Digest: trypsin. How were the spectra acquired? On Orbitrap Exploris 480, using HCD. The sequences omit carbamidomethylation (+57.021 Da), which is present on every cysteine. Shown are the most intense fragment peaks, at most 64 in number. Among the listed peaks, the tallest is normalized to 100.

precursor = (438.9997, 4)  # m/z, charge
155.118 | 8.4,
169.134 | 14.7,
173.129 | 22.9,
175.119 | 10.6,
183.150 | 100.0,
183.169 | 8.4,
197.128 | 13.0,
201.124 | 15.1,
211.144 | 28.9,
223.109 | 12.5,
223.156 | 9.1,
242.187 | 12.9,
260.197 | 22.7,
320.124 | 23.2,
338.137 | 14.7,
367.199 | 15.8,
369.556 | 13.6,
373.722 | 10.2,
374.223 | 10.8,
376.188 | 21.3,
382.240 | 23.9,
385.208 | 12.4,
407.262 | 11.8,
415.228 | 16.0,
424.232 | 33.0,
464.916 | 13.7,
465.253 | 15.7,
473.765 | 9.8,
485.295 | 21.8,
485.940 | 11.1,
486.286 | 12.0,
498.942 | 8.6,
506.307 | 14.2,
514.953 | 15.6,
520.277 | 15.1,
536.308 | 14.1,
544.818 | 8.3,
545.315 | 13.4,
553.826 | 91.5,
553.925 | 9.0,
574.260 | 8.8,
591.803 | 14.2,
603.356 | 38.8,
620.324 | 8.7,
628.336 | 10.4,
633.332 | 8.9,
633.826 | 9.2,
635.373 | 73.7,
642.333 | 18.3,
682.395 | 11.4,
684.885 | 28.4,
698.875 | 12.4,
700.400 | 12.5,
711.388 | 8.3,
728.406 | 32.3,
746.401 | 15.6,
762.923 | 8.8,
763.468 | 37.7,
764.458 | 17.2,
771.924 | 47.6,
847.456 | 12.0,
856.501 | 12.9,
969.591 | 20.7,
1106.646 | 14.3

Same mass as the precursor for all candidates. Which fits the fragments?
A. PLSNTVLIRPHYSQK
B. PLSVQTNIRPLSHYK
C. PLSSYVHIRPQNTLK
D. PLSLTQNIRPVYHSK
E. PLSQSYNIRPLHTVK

C

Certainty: near certain
What each peak is: 173.129 -> int LS-CO; 183.150 -> a2; 201.124 -> int LS; 211.144 -> b2; 242.187 -> y2-H2O; 260.197 -> y2; 320.124 -> int SSY-H2O; 338.137 -> int SSY; 367.199 -> b4-H2O; 369.556 -> y9^3; 385.208 -> b4; 464.916 -> b12^3; 465.253 -> b12^3+i; 485.295 -> y8^2; 485.940 -> y12^3; 514.953 -> y13^3; 544.818 -> y9-H2O^2; 545.315 -> y9-NH3^2; 553.826 -> y9^2; 682.395 -> y6-H2O; 684.885 -> y11^2; 700.400 -> y6; 728.406 -> y12^2; 762.923 -> y13-H2O^2; 771.924 -> y13^2; 856.501 -> y7; 969.591 -> y8; 1106.646 -> y9